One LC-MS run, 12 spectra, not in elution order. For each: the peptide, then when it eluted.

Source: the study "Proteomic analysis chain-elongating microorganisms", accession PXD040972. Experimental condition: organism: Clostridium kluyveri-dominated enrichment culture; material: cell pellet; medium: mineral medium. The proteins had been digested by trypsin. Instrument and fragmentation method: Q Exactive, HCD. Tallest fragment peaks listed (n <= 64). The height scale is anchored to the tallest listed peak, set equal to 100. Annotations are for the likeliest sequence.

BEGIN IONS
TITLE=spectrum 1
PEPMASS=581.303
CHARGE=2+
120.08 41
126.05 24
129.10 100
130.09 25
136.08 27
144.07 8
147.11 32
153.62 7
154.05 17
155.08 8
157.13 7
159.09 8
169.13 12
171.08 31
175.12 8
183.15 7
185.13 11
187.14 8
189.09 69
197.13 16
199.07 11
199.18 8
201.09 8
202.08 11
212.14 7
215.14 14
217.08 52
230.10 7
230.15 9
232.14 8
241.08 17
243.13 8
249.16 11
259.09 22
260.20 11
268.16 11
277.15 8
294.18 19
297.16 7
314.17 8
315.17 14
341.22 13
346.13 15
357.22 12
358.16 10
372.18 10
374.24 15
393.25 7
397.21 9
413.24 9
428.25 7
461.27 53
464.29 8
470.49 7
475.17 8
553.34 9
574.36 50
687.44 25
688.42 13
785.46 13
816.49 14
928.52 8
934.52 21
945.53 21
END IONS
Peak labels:
147.11,y1 +K
260.20,y2 +L
374.24,y3 +N
461.27,y4 +S
574.36,y5 +L
687.44,y6 +I
816.49,y7 +E
945.53,y8 +E
217.08,b2 +SE
346.13,b3 +E
475.17,b4 +E
129.10,y1-H2O
130.09,y1-NH3
357.22,y3-NH3
199.07,b2-H2O
189.09,a2
297.16,int. LSN-H2O
315.17,int. LSN
372.18,int. EEI
428.25,int. ILSN
Top candidate: SEEEILSNLK, probability 99%
Eluted at 63.6 min

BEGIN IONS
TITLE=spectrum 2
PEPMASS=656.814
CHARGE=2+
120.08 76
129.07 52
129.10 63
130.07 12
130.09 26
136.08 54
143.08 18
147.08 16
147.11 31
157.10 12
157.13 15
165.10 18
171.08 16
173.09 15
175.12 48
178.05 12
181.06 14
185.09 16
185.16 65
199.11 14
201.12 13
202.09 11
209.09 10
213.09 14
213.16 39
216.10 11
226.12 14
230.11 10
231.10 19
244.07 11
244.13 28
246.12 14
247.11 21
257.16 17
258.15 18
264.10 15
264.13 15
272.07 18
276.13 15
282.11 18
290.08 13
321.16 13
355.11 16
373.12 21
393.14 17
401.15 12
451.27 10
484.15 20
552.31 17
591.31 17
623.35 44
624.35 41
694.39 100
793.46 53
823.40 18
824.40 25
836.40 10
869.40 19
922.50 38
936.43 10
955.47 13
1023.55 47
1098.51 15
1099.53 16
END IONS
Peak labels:
175.12,y1 +R
451.27,y3 +LY
552.31,y4 +T
623.35,y5 +A
694.39,y6 +A
793.46,y7 +V
922.50,y8 +E
1023.55,y9 +T
290.08,b2 +EC(cam)
321.16,y2-NH3
272.07,b2-H2O
373.12,b3-H2O
226.12,int. AAT-H2O
244.13,int. AAT
136.08,imm. Y
Top candidate: EC(cam)TEVAATLYR, probability 99%
Eluted at 51.2 min

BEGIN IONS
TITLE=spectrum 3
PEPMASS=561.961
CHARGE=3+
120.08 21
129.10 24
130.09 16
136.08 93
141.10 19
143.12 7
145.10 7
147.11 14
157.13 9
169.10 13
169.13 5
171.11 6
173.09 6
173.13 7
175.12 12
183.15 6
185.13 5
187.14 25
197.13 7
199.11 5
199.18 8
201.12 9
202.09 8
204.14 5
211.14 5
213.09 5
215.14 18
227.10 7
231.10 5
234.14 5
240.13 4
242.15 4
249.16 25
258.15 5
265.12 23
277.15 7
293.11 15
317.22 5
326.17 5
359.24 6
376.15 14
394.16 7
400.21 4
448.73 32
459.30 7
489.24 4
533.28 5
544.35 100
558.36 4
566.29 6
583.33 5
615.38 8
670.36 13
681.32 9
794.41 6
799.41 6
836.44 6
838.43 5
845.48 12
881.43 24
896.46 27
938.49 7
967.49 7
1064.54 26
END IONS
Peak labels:
175.12,y1 +R
359.24,y3 +AI
583.33,y5 +SH
670.36,y6 +S
799.41,y7 +E
400.21,y7^2
896.46,y8 +P
448.73,y8^2
967.49,y9 +A
1064.54,y10 +P
293.11,b2 +YE
394.16,b3 +T
376.15,b3-H2O
489.24,b4-H2O
265.12,a2
136.08,imm. Y
Top candidate: YETILPAPESSHAIR, probability 99%
Eluted at 61.5 min

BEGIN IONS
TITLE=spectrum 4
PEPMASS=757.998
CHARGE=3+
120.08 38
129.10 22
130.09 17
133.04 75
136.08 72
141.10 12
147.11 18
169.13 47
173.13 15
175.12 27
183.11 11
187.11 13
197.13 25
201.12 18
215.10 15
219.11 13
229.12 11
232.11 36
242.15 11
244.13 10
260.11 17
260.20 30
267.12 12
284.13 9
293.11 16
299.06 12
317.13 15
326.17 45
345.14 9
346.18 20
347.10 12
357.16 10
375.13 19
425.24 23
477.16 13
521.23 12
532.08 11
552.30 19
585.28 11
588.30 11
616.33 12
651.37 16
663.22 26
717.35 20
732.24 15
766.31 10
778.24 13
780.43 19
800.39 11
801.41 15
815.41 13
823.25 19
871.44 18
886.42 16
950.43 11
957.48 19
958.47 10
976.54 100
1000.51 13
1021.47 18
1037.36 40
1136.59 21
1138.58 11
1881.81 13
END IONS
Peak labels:
147.11,y1 +K
260.20,y2 +I
552.30,y4 +YE
651.37,y5 +V
780.43,y6 +E
976.54,y8 +PV
260.11,b2 +C(cam)V
317.13,b3 +G
477.16,b4 +C(cam)
663.22,b6 +GE
823.25,b7 +C(cam)
1037.36,b9 +VD
129.10,y1-H2O
130.09,y1-NH3
133.04,a1
232.11,a2
169.13,int. PV-CO
187.11,int. VD-CO
197.13,int. PV
201.12,int. VE-CO
215.10,int. VD
229.12,int. VE
293.11,int. YE
326.17,int. PVE
347.10,int. C(cam)GE
357.16,int. VC(cam)P
375.13,int. C(cam)VD
425.24,int. PVEV
717.35,int. PVEVYE
136.08,imm. Y
Top candidate: C(cam)VGC(cam)GEC(cam)VDVC(cam)PVEVYEIK, probability 99%
Eluted at 94.4 min

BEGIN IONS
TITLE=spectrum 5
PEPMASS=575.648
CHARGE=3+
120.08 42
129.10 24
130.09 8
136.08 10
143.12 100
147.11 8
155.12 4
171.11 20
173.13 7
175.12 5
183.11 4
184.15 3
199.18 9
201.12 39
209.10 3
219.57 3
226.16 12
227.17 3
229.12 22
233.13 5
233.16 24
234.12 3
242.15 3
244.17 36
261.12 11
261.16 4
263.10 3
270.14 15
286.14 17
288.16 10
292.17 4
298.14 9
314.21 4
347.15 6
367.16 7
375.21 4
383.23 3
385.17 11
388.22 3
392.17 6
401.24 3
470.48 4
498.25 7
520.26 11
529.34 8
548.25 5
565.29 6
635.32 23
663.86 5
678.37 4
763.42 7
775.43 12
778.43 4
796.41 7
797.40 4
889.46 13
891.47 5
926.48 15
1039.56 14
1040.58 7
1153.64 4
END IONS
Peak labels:
147.11,y1 +K
244.17,y2 +P
375.21,y3 +M
635.32,y5 +PY
763.42,y6 +K
926.48,y7 +Y
1039.56,y8 +L
663.86,y11^2 +SSI
171.11,b2 +GL
286.14,b3 +D
129.10,y1-H2O
130.09,y1-NH3
226.16,y2-H2O
520.26,y4-H2O
261.12,y4-NH3^2
143.12,a2
173.13,int. LS-CO
183.11,int. LS-H2O
199.18,int. IL-CO
201.12,int. LS
227.17,int. IL
229.12,int. LD
270.14,int. LSS-H2O
288.16,int. LSS
292.17,int. YK
314.21,int. SIL
392.17,int. PYM
401.24,int. LSSI
136.08,imm. Y
Top candidate: GLDLSSILYKPYMPK, probability 99%
Eluted at 106.3 min

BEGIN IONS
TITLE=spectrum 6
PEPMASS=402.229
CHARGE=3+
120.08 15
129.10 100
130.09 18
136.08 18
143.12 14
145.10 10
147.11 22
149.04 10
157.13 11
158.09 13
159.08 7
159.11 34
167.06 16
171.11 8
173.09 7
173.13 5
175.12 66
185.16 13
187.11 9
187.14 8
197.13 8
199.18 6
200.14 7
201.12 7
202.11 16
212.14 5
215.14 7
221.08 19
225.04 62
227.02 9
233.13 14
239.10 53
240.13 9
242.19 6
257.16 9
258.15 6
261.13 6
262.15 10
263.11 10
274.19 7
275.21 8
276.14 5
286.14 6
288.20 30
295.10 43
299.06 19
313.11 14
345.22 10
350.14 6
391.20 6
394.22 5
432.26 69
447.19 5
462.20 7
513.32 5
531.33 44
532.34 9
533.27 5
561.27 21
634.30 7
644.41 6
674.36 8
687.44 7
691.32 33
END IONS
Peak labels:
175.12,y1 +R
274.19,y2 +V
345.22,y3 +A
432.26,y4 +S
531.33,y5 +V
644.41,y6 +I
276.14,b2 +M(ox)K
462.20,b4 +DA
561.27,b5 +V
674.36,b6 +I
158.09,y1-NH3
257.16,y2-NH3
513.32,y5-H2O
212.14,b2-CH4SO
240.13,int. VSA-H2O
258.15,int. VSA
286.14,int. DAV
Top candidate: M(ox)KDAVIVSAVR, probability 99%
Eluted at 27.0 min

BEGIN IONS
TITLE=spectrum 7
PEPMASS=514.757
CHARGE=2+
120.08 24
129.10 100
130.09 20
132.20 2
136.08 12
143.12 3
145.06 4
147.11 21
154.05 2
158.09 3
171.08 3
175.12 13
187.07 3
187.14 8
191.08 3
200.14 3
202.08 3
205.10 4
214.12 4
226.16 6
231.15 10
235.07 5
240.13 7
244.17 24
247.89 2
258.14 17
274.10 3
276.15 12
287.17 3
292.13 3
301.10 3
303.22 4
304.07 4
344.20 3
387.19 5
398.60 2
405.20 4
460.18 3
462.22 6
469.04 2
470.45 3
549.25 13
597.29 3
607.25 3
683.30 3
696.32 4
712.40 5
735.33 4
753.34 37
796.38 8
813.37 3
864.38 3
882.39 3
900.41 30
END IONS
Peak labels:
147.11,y1 +K
276.15,y2 +E
405.20,y3 +E
462.22,y4 +G
549.25,y5 +S
696.32,y6 +F
900.41,y8 +FG
753.34,b7
882.39,b8 +E
129.10,y1-H2O
130.09,y1-NH3
258.14,y2-H2O
387.19,y3-H2O
735.33,y7-H2O
864.38,b8-H2O
145.06,int. SG
187.07,int. GE
205.10,int. FG
274.10,int. SGE
292.13,int. GFS
120.08,imm. F
Top candidate: KFGFSGEEK, probability 99%
Eluted at 22.9 min

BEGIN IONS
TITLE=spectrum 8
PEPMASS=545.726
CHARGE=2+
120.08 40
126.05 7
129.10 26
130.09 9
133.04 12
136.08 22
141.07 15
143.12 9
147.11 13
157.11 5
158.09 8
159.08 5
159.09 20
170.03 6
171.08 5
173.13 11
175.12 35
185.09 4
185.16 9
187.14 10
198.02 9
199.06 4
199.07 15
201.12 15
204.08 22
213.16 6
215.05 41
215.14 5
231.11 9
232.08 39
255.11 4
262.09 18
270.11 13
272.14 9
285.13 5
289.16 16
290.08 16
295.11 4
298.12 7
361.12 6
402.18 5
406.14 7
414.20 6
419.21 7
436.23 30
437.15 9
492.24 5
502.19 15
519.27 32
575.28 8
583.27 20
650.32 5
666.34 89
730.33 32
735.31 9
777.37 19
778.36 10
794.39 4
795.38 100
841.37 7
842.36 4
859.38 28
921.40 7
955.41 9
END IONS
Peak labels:
175.12,y1 +R
289.16,y2 +N
436.23,y3 +F
583.27,y4 +M(ox)
730.33,y5 +F
859.38,y6 +E
232.08,b2 +AC(cam)
361.12,b3 +E
157.11,y1-H2O
158.09,y1-NH3
272.14,y2-NH3
419.21,y3-NH3
519.27,y4-CH4SO
666.34,y5-CH4SO
795.38,y6-CH4SO
841.37,y6-H2O
842.36,y6-NH3
955.41,y7-CH4SO
204.08,a2
437.15,int. C(cam)EF
120.08,imm. F
133.04,imm. C(cam)
Top candidate: AC(cam)EFM(ox)FNR, probability 99%
Eluted at 48.2 min

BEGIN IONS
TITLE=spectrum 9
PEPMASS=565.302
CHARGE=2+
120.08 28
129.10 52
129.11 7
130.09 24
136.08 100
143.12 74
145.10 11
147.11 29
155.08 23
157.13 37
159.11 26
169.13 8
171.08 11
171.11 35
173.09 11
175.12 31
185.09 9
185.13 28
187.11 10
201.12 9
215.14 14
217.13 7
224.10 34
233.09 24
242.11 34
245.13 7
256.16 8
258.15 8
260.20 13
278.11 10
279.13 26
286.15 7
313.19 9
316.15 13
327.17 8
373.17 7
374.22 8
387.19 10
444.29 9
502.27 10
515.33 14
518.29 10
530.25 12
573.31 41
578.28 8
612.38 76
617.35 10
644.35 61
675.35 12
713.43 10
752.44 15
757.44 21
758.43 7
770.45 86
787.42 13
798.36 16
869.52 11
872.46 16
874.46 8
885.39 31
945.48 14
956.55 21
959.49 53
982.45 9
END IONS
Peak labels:
175.12,y1 +R
374.22,y3 +AQ
502.27,y4 +Q
573.31,y5 +A
644.35,y6 +A
757.44,y7 +L
872.46,y8 +D
959.49,y9 +S
171.11,b2 +AV
258.15,b3 +S
373.17,b4 +D
286.15,y2-NH3
143.12,a2
256.16,int. LAA
316.15,int. SDL
387.19,int. SDLA
Top candidate: AVSDLAAQAQR, probability 99%
Eluted at 32.3 min

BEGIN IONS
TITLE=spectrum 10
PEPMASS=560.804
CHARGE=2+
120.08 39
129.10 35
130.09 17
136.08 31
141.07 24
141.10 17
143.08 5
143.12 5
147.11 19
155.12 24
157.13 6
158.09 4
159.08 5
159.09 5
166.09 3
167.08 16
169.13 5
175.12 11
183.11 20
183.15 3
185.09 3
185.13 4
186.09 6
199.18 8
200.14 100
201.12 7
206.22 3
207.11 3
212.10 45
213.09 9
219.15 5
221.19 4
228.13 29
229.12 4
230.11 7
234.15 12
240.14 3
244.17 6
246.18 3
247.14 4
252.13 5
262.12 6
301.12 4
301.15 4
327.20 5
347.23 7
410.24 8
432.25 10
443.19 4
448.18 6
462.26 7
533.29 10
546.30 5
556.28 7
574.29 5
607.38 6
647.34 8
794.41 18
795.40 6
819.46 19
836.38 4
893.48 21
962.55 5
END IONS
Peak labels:
147.11,y1 +K
234.15,y2 +S
347.23,y3 +L
462.26,y4 +D
533.29,y5 +A
647.34,y6 +N
794.41,y7 +F
893.48,y8 +V
228.13,b2 +NI
327.20,b3 +V
129.10,y1-H2O
130.09,y1-NH3
200.14,a2
301.12,int. NAD
448.18,int. FNAD
120.08,imm. F
Top candidate: NIVFNADLSK, probability 99%
Eluted at 63.4 min

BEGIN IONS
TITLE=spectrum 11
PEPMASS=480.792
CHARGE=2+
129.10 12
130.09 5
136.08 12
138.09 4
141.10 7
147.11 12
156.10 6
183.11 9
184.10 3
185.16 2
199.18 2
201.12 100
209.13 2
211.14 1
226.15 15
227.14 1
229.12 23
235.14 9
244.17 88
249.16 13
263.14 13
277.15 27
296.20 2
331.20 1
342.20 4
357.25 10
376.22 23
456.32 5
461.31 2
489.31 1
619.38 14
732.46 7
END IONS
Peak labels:
147.11,y1 +K
244.17,y2 +P
357.25,y3 +I
456.32,y4 +V
619.38,y5 +Y
732.46,y6 +I
229.12,b2 +DL
342.20,b3 +I
129.10,y1-H2O
130.09,y1-NH3
226.15,y2-H2O
227.14,y2-NH3
201.12,a2
211.14,int. IP
235.14,int. YV-CO
249.16,int. IY-CO
263.14,int. YV
277.15,int. IY
376.22,int. IYV
489.31,int. LIYV
136.08,imm. Y
Top candidate: DLIYVIPK, probability 99%
Eluted at 79.7 min

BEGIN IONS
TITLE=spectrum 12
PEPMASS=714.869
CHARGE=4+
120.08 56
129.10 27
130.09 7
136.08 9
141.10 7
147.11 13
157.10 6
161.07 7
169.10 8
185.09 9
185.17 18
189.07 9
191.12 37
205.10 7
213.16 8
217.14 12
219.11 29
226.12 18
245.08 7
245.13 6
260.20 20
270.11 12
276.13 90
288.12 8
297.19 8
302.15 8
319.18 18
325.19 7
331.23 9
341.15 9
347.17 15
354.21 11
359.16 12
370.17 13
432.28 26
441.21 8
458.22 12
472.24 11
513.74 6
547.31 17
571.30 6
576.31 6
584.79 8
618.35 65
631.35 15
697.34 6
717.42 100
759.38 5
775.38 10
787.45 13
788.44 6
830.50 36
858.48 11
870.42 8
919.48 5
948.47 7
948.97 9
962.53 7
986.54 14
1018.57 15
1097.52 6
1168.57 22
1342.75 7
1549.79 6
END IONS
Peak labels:
147.11,y1 +K
260.20,y2 +L
331.23,y3 +A
432.28,y4 +T
547.31,y5 +D
618.35,y6 +A
717.42,y7 +V
830.50,y8 +I
1018.57,y10 +GM
1342.75,y14
219.11,b2 +AF
276.13,b3 +G
347.17,b4 +A
870.42,b19^2
948.47,b21^2 +VG
129.10,y1-H2O
130.09,y1-NH3
191.12,a2
319.18,a4
141.10,int. AP-CO
157.10,int. GV
161.07,int. GM-CO
169.10,int. AP
185.09,int. PS
185.17,int. IV-CO
189.07,int. GM
205.10,int. FG
213.16,int. IV
226.12,int. GAP
270.11,int. ADT-H2O
288.12,int. ADT
302.15,int. GIM
325.19,int. PAGV
359.16,int. ADTA
370.17,int. PSGQ
441.21,int. PSGQA
120.08,imm. F
948.97,b21^2+i
Top candidate: AFGAPSGQAFGIMHAAPAGVGMIVADTALK, probability 99%
Eluted at 115.1 min